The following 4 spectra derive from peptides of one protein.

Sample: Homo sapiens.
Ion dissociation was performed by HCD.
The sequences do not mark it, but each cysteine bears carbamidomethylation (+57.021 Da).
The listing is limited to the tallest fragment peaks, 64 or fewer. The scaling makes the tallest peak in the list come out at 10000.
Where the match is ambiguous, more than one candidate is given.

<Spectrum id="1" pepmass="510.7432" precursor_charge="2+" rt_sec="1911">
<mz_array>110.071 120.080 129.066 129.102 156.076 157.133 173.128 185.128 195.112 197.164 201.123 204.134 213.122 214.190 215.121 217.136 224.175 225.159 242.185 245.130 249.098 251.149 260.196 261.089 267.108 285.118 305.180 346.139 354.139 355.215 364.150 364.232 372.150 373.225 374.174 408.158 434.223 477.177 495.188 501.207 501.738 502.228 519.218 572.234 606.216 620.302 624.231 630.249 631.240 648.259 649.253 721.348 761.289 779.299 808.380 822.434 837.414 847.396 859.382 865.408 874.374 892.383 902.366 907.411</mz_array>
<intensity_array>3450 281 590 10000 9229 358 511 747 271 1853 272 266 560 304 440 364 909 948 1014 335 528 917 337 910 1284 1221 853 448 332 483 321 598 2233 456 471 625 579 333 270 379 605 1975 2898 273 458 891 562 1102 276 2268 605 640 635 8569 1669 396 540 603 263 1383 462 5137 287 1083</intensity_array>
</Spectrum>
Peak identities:
156.076 → y1
285.118 → y2
372.150 → y3
519.218 → y4
648.259 → y5
779.299 → y6
892.383 → y7
242.185 → b2
373.225 → b3
865.408 → b7
267.108 → y2-H2O
354.139 → y3-H2O
501.207 → y4-H2O
630.249 → y5-H2O
761.289 → y6-H2O
874.374 → y7-H2O
224.175 → b2-H2O
225.159 → b2-NH3
355.215 → b3-H2O
847.396 → b7-H2O
214.190 → a2
837.414 → a7
501.738 → parent-H2O 2+
502.228 → parent-NH3 2+
217.136 → LM-CO internal
245.130 → LM internal
261.089 → ME internal
346.139 → EFS-H2O internal
364.150 → EFS internal
374.174 → LME internal
408.158 → MEF internal
495.188 → MEFS internal
110.071 → imm(H)
120.080 → imm(F)
Proposed sequence: KLMEFSEH
Confidence in the match: 99%

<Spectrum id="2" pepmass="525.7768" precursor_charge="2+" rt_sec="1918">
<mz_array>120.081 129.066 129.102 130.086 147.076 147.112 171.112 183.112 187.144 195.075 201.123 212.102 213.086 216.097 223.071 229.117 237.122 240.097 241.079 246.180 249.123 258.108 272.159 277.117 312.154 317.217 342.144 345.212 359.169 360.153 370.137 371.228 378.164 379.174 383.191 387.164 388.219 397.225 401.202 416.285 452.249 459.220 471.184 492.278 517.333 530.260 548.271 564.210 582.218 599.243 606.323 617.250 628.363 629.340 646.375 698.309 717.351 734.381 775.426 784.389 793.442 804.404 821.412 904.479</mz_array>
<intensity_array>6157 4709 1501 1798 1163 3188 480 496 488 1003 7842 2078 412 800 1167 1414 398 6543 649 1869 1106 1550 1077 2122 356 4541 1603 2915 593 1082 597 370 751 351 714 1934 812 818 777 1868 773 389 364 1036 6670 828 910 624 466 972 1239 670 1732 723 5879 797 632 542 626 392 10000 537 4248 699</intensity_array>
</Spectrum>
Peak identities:
147.112 → y1
246.180 → y2
317.217 → y3
416.285 → y4
517.333 → y5
646.375 → y6
793.442 → y7
397.225 → y7 2+
258.108 → b2
129.102 → y1-H2O
130.086 → y1-NH3
628.363 → y6-H2O
775.426 → y7-H2O
388.219 → y7-H2O 2+
904.479 → y8-NH3
452.249 → y8-H2O 2+
240.097 → b2-H2O
241.079 → b2-NH3
387.164 → b3-H2O
617.250 → b5-H2O
171.112 → VA internal
183.112 → TV-H2O internal
201.123 → TV internal
249.123 → FE-CO internal
272.159 → TVA internal
277.117 → FE internal
360.153 → FET-H2O internal
371.228 → TVAV internal
378.164 → FET internal
401.202 → ETVA internal
120.081 → imm(F)
Proposed sequence: EQFETVAVK
Confidence in the match: 99%

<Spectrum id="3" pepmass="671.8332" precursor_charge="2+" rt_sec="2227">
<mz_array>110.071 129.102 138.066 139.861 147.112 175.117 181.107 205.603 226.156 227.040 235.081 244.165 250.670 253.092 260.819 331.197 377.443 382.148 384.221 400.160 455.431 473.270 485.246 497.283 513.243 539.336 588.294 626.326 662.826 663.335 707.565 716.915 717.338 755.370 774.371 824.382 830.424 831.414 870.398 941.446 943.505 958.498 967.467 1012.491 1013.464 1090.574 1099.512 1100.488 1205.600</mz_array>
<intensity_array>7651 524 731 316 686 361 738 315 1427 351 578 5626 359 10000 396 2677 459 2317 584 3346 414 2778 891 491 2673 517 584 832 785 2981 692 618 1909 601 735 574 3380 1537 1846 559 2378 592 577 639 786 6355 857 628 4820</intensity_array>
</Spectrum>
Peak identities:
147.112 → y1
244.165 → y2
331.197 → y3
473.270 → y5
588.294 → y6
717.338 → y7
830.424 → y8
943.505 → y9
1090.574 → y10
1205.600 → y11
253.092 → b2
400.160 → b3
513.243 → b4
626.326 → b5
755.370 → b6
870.398 → b7
129.102 → y1-H2O
226.156 → y2-H2O
384.221 → y4-H2O
235.081 → b2-H2O
382.148 → b3-H2O
485.246 → a4
662.826 → parent-H2O 2+
110.071 → imm(H)
Proposed sequence: HDFILEDAASPK
Confidence in the match: 99%

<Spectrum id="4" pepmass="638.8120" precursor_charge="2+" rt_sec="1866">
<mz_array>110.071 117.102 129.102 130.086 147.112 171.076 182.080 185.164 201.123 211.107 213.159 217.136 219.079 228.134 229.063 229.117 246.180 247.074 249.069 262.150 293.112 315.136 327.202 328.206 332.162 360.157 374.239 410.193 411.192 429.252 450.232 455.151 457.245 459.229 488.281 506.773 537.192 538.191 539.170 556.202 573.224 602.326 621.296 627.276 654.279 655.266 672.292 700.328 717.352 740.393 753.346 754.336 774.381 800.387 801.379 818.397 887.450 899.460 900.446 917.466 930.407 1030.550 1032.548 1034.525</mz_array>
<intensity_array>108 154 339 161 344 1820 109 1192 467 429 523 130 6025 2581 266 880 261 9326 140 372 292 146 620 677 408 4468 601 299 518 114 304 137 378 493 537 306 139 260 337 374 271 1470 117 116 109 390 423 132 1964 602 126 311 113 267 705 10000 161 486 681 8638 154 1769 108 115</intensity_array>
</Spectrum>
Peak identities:
147.112 → y1
246.180 → y2
374.239 → y4
488.281 → y5
602.326 → y6
717.352 → y7
818.397 → y8
917.466 → y9
1030.550 → y10
247.074 → b2
360.157 → b3
459.229 → b4
129.102 → y1-H2O
130.086 → y1-NH3
700.328 → y7-NH3
800.387 → y8-H2O
801.379 → y8-NH3
899.460 → y9-H2O
900.446 → y9-NH3
450.232 → y9-H2O 2+
506.773 → y10-H2O 2+
229.063 → b2-H2O
219.079 → a2
332.162 → a3
185.164 → IV-CO internal
201.123 → VT internal
213.159 → IV internal
228.134 → GAV internal
Proposed sequence: DMIVTDNNGAVK
Confidence in the match: 99%

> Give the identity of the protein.
TGF-beta receptor type-2 (TGFBR2, P37173).

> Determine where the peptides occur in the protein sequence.
DMIVTDNNGAVK (35-46), HDFILEDAASPK (109-120), KLMEFSEH (208-215), EQFETVAVK (269-277).

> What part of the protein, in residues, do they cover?
The protein has 567 residues and they cover 41 of them (7%).